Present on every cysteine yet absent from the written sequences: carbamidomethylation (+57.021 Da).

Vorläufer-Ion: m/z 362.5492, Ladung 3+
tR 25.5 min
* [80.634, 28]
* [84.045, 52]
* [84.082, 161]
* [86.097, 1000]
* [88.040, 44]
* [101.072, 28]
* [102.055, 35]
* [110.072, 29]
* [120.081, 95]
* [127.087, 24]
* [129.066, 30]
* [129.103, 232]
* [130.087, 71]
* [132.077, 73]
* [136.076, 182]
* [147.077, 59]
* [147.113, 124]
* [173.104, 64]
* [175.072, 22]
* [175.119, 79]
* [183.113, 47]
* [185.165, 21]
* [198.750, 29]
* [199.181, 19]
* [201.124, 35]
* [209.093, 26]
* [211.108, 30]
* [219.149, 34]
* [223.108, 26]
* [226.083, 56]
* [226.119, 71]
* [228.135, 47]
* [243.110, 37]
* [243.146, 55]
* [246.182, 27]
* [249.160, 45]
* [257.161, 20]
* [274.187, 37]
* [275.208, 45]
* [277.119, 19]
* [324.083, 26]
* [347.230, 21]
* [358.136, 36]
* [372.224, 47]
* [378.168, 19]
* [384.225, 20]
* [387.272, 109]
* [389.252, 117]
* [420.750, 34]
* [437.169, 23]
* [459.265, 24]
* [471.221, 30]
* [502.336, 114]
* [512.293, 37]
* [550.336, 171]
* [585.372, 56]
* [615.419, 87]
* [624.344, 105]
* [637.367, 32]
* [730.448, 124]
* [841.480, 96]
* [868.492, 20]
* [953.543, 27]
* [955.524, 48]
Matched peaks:
| m/z | ion |
|---|---|
| 147.113 | y1 +K |
| 275.208 | y2 +K |
| 389.252 | y3 +N |
| 502.336 | y4 +L |
| 615.419 | y5 +L |
| 730.448 | y6 +D |
| 228.135 | b2 +LN |
| 471.221 | b4 +QD |
| 129.103 | y1-H2O |
| 130.087 | y1-NH3 |
| 372.224 | y3-NH3 |
| 841.480 | y7-NH3 |
| 420.750 | y7-H2O++ |
| 955.524 | y8-NH3 |
| 211.108 | b2-NH3 |
| 243.110 | NQ internal |
| 243.146 | NK internal |
| 358.136 | NQD internal |
| 84.045 | imm. Q-NH3 |
| 84.082 | imm. K-NH3 |
| 86.097 | imm. L/I |
| 88.040 | imm. D |
| 101.072 | imm. Q |
Peptide candidates:
1. LNQDLLNKK, almost certain
Modifications: none
Theoretical neutral mass: 1084.6241 Da
Precursor error: +1.6 ppm
Share of listed intensity explained: 58%
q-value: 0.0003
Order taken from the database: L1-N2

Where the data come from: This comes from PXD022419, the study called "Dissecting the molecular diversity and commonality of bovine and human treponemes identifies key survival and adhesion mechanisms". Experimental condition: organism: Treponema phagedenis; material: cell pellet. Digest: trypsin. What were the spectra measured on? Q Exactive.